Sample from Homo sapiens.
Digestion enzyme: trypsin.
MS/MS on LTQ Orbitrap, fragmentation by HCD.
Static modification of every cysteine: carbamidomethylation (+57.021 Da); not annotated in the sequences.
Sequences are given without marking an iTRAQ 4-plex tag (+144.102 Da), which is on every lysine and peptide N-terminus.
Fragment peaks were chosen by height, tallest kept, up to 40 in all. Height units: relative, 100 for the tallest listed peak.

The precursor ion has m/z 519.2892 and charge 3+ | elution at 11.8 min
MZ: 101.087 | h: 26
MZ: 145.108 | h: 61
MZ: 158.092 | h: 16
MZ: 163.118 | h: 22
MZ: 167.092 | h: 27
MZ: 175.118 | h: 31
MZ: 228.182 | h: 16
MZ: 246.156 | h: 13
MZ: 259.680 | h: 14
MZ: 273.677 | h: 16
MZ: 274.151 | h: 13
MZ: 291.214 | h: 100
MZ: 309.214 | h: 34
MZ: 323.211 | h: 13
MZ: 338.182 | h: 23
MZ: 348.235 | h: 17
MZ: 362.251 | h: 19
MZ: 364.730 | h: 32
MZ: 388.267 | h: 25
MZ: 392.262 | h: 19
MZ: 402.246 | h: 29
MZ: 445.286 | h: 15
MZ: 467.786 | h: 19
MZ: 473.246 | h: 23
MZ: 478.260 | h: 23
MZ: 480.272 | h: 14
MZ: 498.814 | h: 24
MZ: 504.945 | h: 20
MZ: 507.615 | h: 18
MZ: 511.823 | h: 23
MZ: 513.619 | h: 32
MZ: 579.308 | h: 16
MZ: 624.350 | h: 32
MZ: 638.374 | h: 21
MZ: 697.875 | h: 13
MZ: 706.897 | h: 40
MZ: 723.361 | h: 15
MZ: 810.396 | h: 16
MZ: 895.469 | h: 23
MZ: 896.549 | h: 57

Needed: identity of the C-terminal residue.
That is arginine (R).

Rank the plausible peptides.
EKVTSGSTTTTR
Chance of being right: 99%

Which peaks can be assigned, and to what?
145.108: tag ion
158.092: y1-NH3
175.118: y1
246.156: a1
273.677: b2++
274.151: b1
323.211: b3++
364.730: b4-H2O++
478.260: y4
480.272: b7-H2O++
579.308: y5
723.361: y7
810.396: y8

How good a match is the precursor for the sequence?
Computed m/z 519.2892, giving +0.1 ppm error.

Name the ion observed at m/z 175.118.
The ion y1 accounts for m/z 175.118: the last residue (R), charge 1+.

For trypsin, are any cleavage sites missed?
The peptide has 1, after K2.

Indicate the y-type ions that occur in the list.
y1, y4, y5, y7 and y8.